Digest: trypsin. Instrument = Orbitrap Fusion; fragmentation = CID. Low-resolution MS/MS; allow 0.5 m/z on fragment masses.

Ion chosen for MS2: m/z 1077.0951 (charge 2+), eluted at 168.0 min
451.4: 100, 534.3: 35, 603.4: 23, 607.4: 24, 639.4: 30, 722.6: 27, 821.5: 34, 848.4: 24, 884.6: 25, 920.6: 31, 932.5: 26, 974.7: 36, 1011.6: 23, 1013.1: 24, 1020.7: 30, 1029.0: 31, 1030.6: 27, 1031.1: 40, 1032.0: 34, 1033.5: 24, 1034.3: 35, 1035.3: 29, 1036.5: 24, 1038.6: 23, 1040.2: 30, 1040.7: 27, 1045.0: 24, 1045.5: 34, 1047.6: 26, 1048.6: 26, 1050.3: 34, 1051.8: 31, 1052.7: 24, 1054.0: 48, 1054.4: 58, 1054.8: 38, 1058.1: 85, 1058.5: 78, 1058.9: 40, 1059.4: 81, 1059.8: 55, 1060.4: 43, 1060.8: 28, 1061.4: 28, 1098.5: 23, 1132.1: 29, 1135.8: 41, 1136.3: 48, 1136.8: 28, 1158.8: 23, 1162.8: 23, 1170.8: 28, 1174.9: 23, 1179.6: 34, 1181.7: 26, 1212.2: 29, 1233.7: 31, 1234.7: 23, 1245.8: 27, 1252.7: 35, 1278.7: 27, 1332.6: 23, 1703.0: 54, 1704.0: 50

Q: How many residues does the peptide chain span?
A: Residues: 17.

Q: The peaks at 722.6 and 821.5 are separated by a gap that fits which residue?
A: Spacing 98.9 -> valine (V), residue mass 99.1.

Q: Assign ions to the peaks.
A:
y1	451.4
b5	534.3
y3	607.4
y4	722.6
y5	821.5
y6	920.6
b9	974.7
y16-H2O^2	1011.6
y16^2	1020.7
y7	1051.8
y7 isotope	1052.7
y8-NH3	1162.8
y8	1179.6
b11	1233.7
b11 isotope	1234.7
y9	1278.7
b12	1332.6
b16	1703.0
b16 isotope	1704.0

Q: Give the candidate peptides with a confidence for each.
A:
- LGFSEVELVQMVVDGVK(+304.21), probability 99%